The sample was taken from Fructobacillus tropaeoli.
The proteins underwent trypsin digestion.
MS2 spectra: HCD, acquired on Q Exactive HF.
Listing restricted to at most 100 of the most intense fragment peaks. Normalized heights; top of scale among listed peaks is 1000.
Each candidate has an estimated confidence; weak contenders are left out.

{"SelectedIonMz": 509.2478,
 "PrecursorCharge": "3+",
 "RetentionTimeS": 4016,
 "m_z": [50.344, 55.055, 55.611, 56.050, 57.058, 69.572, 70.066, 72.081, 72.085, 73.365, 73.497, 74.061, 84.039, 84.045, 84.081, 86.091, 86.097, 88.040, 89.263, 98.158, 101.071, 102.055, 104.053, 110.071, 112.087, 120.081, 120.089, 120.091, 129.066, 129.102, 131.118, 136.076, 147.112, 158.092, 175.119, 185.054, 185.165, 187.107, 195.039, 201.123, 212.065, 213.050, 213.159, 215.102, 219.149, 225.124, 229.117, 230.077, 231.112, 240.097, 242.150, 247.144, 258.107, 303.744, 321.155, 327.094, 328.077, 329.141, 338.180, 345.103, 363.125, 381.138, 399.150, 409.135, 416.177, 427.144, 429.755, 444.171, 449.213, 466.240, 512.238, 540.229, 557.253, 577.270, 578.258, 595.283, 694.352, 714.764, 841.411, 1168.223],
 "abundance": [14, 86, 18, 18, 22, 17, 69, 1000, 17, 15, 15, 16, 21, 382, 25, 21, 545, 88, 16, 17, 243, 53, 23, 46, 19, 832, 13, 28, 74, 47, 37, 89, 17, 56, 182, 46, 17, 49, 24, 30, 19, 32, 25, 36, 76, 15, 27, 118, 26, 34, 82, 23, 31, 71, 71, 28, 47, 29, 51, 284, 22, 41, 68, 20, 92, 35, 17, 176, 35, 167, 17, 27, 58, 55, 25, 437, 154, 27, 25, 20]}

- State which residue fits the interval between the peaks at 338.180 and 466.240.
  The step is 128.060; glutamine (Q) has residue mass 128.059 and matches it.

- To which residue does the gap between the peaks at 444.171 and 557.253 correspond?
  Taking the difference yields 113.082, in agreement with leucine or isoleucine (L/I), residue mass 113.084.

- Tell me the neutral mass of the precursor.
  1524.722 Da; that is (m/z − 1.00728) times 3.

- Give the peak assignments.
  [(72.081, "imm(V)"), (84.045, "imm(E-H2O)"), (86.097, "imm(L/I)"), (88.040, "a1"), (101.071, "imm(Q)"), (102.055, "imm(E)"), (112.087, "imm(R-NH3)"), (120.081, "imm(F)"), (136.076, "imm(Y)"), (158.092, "y1-NH3"), (175.119, "y1"), (185.165, "VL-CO internal"), (187.107, "DV-CO internal"), (201.123, "VE-CO internal"), (212.065, "b2-H2O"), (213.050, "b2-NH3"), (213.159, "VL internal"), (215.102, "DV internal"), (219.149, "FV-CO internal"), (229.117, "VE internal"), (230.077, "b2"), (240.097, "EQ-H2O internal"), (242.150, "LQ internal"), (247.144, "FV internal"), (258.107, "EQ internal"), (321.155, "y2-NH3"), (327.094, "b3-H2O"), (328.077, "b3-NH3"), (338.180, "y2"), (345.103, "b3"), (416.177, "a4"), (427.144, "b4-NH3"), (444.171, "b4"), (449.213, "y3-NH3"), (466.240, "y3"), (540.229, "b5-NH3"), (557.253, "b5"), (577.270, "y4-H2O"), (578.258, "y4-NH3"), (595.283, "y4"), (694.352, "y5"), (841.411, "y6")]

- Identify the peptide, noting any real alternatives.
  DNDVLQFVEQYR (prob. 99%)

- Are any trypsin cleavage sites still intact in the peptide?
  None were missed.

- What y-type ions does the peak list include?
  y1, y2, y3, y4, y5 and y6.

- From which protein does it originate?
  Glutamate--tRNA ligase (gltX, A0ABM9N0E0), residues 265 to 276.

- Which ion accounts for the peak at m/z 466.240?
  The peak at m/z 466.240 is y3: the last 3 residues (QYR), charge 1+.